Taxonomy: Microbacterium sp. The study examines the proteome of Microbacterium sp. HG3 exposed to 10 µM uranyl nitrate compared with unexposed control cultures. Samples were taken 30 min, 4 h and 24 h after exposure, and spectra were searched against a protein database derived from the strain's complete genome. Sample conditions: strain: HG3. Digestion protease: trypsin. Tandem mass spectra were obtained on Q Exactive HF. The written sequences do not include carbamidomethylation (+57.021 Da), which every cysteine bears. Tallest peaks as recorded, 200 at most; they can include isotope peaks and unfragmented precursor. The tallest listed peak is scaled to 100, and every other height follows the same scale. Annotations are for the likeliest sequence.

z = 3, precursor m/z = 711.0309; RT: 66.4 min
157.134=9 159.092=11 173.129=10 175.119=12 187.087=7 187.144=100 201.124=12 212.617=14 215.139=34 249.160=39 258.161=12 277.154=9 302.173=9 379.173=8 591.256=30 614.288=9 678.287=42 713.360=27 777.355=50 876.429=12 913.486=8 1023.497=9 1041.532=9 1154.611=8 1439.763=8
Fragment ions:
- y1, 175.12
- y3, 379.17
- y5, 591.26
- y6, 678.29
- y7, 777.36
- y8, 876.43
- b2, 215.14
- b3, 302.17
- b9, 1041.53
- b10, 1154.61
- y6-64, 614.29
- y7-64, 713.36
- b9-18, 1023.50
- a2, 187.14
- int LS-28, 173.13
- int LS, 201.12
Top candidate: TLSPEDREILTVVSPDM(+15.99)GR
P(correct): 0.99
Other possibilities: none found
Molecular formula: C89H151N25O33S | Explained intensity: 76% | Bonds covered: 10 of 18 | Measured neutral mass: 2130.071 Da | Residues the ladder does not order: T1-L2, P4-I9, P15-D16, M17-G18